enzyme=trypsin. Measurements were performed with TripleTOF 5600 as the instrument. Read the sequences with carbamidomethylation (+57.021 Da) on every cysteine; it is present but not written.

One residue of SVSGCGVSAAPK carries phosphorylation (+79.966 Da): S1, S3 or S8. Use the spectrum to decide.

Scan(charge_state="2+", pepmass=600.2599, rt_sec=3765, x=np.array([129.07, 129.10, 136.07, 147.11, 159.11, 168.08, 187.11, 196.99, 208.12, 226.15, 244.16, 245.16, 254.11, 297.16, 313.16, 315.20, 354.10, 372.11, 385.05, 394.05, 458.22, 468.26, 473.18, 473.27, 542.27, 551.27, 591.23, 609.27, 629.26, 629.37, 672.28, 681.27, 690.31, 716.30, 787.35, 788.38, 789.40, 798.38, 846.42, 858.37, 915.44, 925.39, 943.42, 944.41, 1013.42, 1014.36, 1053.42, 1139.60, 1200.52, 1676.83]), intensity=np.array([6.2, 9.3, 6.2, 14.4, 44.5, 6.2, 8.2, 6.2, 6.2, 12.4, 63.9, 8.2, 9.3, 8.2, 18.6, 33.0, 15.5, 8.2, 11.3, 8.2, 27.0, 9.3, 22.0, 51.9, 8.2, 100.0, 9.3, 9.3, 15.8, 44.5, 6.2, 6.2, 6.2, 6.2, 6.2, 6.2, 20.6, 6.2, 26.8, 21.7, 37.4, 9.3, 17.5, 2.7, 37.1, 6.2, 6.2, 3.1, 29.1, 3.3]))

The modification must be on S3, not on S1, to fit b2 at 187.11 and y10 at 1013.42. What is seen for y5 at 473.27, y7 at 629.37 and y9 at 846.42 fits S3 and does not fit S8. Modified at S3: SVS(ph)GCGVSAAPK.

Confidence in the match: firm
Fragment matches:
| m/z | ion |
|---|---|
| 129.10 | y1-H2O |
| 147.11 | y1 |
| 159.11 | a2 |
| 187.11 | b2 |
| 244.16 | y2 |
| 315.20 | y3 |
| 354.10 | b3 |
| 458.22 | y10-H3PO4++ |
| 473.18 | b5-H3PO4 |
| 473.27 | y5 |
| 551.27 | p-H3PO4++ |
| 629.26 | b7-H3PO4 |
| 629.37 | y7 |
| 716.30 | b8-H3PO4 |
| 787.35 | b9-H3PO4 |
| 789.40 | y8 |
| 846.42 | y9 |
| 858.37 | b10-H3PO4 |
| 915.44 | y10-H3PO4 |
| 1013.42 | y10 |
| 1053.42 | b11 |